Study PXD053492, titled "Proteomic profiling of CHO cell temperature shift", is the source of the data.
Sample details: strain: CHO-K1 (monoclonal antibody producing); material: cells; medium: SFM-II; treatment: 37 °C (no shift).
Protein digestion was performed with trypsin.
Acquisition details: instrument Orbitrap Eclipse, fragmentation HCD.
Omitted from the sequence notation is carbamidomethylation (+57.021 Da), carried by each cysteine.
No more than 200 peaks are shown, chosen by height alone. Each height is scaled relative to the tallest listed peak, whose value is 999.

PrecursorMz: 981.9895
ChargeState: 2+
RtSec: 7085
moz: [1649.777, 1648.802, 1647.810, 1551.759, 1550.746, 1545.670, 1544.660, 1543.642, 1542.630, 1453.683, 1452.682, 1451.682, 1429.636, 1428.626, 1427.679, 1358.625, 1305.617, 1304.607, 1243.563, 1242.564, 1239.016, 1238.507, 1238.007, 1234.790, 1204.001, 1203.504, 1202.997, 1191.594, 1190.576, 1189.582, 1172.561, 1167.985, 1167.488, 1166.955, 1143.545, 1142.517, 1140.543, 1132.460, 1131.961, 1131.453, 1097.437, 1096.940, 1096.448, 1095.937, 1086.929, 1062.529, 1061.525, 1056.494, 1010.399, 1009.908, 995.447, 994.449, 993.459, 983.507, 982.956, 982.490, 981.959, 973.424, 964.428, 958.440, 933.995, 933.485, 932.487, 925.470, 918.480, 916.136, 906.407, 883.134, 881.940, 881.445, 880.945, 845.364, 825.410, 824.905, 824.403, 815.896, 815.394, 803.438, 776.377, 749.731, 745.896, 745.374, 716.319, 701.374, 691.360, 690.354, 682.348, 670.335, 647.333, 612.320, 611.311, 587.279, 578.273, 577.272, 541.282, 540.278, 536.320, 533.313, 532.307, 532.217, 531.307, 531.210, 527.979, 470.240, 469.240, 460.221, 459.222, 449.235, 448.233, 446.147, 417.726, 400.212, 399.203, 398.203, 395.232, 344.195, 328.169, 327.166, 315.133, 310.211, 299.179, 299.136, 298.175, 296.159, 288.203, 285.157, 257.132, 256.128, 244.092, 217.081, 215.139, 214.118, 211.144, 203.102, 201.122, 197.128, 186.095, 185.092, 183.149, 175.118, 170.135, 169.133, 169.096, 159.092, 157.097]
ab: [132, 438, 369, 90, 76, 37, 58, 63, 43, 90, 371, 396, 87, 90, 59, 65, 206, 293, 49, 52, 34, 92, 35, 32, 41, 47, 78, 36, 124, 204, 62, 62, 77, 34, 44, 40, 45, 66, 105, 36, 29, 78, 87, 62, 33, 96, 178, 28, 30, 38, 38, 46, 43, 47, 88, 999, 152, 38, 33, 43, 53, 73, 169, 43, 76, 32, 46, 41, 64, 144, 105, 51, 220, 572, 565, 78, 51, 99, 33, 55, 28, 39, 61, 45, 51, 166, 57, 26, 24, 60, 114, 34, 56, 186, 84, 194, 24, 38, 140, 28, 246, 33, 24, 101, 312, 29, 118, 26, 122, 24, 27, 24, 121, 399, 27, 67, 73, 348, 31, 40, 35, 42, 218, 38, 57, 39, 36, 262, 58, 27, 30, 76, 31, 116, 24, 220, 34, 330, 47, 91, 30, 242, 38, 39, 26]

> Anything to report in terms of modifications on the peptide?
No reportable modification.

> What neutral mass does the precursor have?
With 1.00728 as the proton mass, (m/z − 1.00728) × 2 = 1961.964 Da.

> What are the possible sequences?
{"TTLPVFDQEELLECIR": "99%"}

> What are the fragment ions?
175.118: y1; 288.203: y2; 448.233: y3; 577.272: y4; 690.354: y5; 803.438: y6; 932.487: y7; 1061.525: y8; 1189.582: y9; 1304.607: y10; 1451.682: y11; 1550.746: y12; 1647.810: y13; 824.403: y13++; 880.945: y14++; 203.102: b2; 1172.561: y9-NH3; 815.394: y13-H2O++; 815.896: y13-NH3++; 185.092: b2-H2O; 298.175: b3-H2O; 395.232: b4-H2O; 1142.517: b10-H2O; 310.211: int. LPV; 344.195: int. PVF; 459.222: int. PVFD; 587.279: int. PVFDQ; 716.319: int. PVFDQE; 186.095: b2-H2O isotope; 299.179: b3-H2O isotope; 449.235: y3 isotope; 460.221: int. PVFD isotope; 578.273: y4 isotope; 691.360: y5 isotope; 824.905: y13++ isotope; 825.410: y13++ 2nd isotope; 881.445: y14++ isotope; 881.940: y14++ 2nd isotope; 933.485: y7 isotope; 1062.529: y8 isotope; 1190.576: y9 isotope; 1305.617: y10 isotope; 1452.682: y11 isotope; 1453.683: y11 2nd isotope; 1551.759: y12 isotope; 1648.802: y13 isotope

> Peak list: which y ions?
y1, y2, y3, y4, y5, y6, y7, y8, y9, y10, y11, y12, y13 and y14.

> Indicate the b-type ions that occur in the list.
b2.